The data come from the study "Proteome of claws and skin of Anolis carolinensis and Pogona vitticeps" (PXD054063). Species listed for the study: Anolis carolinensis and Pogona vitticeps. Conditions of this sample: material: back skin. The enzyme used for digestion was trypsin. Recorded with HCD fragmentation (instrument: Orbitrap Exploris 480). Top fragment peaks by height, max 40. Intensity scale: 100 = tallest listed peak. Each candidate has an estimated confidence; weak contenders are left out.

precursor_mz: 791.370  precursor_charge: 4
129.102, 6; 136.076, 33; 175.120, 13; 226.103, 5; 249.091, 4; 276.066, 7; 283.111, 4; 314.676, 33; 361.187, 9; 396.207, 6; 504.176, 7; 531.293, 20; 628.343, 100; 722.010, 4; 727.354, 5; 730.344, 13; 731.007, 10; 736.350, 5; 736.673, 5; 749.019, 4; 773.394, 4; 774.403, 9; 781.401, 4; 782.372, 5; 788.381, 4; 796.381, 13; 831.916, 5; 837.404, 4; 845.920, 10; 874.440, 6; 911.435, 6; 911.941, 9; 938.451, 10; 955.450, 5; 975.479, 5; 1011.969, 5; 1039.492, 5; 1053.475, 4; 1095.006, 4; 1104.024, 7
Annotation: 175.120 y_1; 361.187 y_3; 531.293 y_5; 628.343 y_6; 314.676 y_6^2; 396.207 y_7^2; 938.451 y_8; 1039.492 y_9; 276.066 b_2; 504.176 b_4; 796.381 b_13^2; 845.920 b_14^2; 911.435 b_15^2; 1011.969 b_18^2; 773.394 y_7-H2O; 874.440 y_8-CH4SO; 730.344 b_12-H2O^2; 837.404 b_14-NH3^2; 1104.024 b_20-H2O^2; 249.091 internal-TM[Oxidation]; 136.076 Imm-Y; 911.941 b_15^2 M+1
Ranking:
* C[Carbamidomethyl]DIDIRKDLYANNVMSGGTTM[Oxidation]YPGIADR (confidence 90%)
Intensity explained: 78%
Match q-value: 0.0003
Source protein: Actin alpha 1, skeletal muscle (ACTA1, G1K932)
Position in protein: 287-314
Protein's organism: Anolis carolinensis
Residues the ladder does not order: C1-D2, I3-D4, I5-N13, S16-G18, G24-I25, A26-D27